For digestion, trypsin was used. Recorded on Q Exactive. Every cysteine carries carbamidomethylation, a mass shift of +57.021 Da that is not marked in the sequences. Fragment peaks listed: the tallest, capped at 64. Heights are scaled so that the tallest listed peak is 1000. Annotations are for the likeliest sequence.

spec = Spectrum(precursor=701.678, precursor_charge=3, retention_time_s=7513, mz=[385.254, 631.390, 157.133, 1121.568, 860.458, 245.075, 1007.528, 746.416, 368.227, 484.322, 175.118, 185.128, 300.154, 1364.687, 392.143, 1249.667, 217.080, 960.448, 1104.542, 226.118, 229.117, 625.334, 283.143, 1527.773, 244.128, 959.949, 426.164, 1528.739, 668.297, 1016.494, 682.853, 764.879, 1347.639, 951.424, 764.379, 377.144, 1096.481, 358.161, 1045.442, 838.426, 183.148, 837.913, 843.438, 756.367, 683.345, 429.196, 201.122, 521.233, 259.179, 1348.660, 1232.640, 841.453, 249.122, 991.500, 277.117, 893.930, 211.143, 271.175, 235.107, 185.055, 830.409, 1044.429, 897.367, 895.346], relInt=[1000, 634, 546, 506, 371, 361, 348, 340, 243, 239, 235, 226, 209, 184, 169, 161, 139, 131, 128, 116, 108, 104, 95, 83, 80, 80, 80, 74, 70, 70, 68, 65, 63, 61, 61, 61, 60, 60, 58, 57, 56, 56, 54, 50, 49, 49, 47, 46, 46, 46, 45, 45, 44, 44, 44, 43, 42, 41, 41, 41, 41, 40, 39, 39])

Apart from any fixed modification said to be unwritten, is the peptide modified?
No, none to report.

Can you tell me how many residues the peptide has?
17 residues in total.

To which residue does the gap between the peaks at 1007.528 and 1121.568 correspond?
A residue mass of 114.043, that of asparagine (N), matches the observed gap of 114.040.

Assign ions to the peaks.
y1 +R 175.118; y3 +PL 385.254; y4 +V 484.322; y5 +F 631.390; y6 +D 746.416; y7 +N 860.458; y8 +F 1007.528; y9 +N 1121.568; y10 +K 1249.667; y10 2+ 625.334; y11 +D 1364.687; y11 2+ 682.853; y12 2+ +Y 764.379; y13 2+ +F 837.913; y15 2+ +DE 959.949; y16 2+ +L 1016.494; b2 +AL 185.128; b3 +D 300.154; b4 +E 429.196; b9 1096.481; y2-NH3 271.175; y3-NH3 368.227; y7-NH3 843.438; y9-NH3 1104.542; y10-NH3 1232.640; a2 157.133; int(PL-CO) 183.148; int(LD-CO) 201.122; int(PL) 211.143; int(DE-CO) 217.080; int(LD) 229.117; int(DK) 244.128; int(DE) 245.075; int(EF-CO) 249.122; int(EF) 277.117; int(LDE) 358.161; int(FND) 377.144; int(DEF) 392.143; int(FYD) 426.164; int(YDKN) 521.233; y12 2+ iso1 764.879; y15 2+ iso1 960.448

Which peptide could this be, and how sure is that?
ALDEFYDKNFNDFVPLR 99%

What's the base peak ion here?
m/z 385.254 is labelled y3, which refers to the last 3 residues (PLR), charge 1+.

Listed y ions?
y1, y3, y4, y5, y6, y7, y8, y9, y10, y11, y12, y13, y15 and y16.

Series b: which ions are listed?
b2, b3, b4 and b9.

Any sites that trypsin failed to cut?
1: after K8.